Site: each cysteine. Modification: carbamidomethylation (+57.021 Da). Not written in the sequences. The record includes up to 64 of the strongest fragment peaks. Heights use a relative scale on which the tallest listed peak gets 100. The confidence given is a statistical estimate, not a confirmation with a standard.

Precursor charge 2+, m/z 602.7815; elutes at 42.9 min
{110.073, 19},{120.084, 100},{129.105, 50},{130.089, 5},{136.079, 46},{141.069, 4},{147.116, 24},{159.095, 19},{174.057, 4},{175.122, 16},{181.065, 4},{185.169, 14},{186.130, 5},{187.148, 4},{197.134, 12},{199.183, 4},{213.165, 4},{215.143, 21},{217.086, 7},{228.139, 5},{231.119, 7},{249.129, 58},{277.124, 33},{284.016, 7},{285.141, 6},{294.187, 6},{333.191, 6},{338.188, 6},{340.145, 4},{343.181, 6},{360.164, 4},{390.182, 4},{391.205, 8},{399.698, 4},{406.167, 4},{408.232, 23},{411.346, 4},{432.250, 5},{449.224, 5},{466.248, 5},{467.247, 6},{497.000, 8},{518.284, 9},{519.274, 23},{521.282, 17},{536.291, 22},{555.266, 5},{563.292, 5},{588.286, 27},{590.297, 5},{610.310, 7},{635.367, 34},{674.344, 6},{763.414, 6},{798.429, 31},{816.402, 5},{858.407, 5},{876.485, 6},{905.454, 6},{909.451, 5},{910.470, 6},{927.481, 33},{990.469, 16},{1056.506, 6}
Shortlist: {"FEEYVQNFK at M+1": "probable, 90%"}
Molecular formula: C57H78N12O17 | Monoisotopic mass: 1202.5608 Da | Intensity explained: 56% | From protein: Amphiphysin (AMPH, P49418) | Residues: 39-47 | Protein's organism: Homo sapiens | Observed mass: 1203.548 Da (M+1 peak) | Order not shown by the fragments: F1-E2
Fragment ions: {"147.116": "y1+", "294.187": "y2+", "408.232": "y3+", "536.291": "y4+", "635.367": "y5+", "798.429": "y6+", "927.481": "y7+", "277.124": "b2+", "406.167": "b3+", "129.105": "y1-H2O+", "130.089": "y1-NH3+", "391.205": "y3-NH3+", "518.284": "y4-H2O+", "249.129": "a2+", "390.182": "internal QNF", "120.084": "Imm-F", "136.079": "Imm-Y"}

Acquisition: Species sampled: Homo sapiens. The fragmentation method was HCD.